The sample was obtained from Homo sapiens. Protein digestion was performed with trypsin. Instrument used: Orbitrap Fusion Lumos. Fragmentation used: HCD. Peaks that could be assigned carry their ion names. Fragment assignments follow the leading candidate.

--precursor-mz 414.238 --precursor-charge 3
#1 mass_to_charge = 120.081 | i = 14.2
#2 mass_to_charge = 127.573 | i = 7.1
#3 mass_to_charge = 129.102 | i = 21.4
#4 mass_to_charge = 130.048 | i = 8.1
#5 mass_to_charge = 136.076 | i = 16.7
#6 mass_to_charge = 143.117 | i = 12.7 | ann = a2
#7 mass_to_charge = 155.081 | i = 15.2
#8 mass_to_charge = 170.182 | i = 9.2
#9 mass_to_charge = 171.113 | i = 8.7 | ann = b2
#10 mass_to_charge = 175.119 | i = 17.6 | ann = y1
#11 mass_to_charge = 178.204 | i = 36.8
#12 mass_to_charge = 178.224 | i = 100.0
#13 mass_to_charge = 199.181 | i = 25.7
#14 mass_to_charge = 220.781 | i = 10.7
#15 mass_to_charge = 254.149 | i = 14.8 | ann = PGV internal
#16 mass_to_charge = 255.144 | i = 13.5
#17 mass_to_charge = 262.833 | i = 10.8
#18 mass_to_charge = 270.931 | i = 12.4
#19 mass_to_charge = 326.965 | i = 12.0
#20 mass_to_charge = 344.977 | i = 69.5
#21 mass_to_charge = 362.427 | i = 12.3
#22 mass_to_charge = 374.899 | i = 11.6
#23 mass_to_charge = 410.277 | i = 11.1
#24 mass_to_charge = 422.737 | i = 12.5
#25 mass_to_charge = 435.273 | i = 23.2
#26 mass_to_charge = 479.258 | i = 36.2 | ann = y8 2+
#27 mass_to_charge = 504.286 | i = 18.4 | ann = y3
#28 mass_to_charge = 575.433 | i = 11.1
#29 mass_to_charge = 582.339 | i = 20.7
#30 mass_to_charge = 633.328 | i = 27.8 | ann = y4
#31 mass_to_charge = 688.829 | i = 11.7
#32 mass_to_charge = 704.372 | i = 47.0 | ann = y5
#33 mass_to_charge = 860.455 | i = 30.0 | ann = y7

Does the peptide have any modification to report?
Yes. Modification(s): a diglycine remnant of ubiquitin on K9.

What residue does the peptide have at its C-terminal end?
Arginine (R)

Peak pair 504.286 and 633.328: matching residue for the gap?
The step is 129.042; glutamate (E) has residue mass 129.043 and matches it.

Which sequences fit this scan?
* IGLPGVAEK(+114.04)SR | 0.99

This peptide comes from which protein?
Exosome complex component RRP46 (EXOSC5, Q9NQT4), residues 84 to 94.

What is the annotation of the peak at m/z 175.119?
Ion y1 is the peak at m/z 175.119: the last residue (R), charge 1+.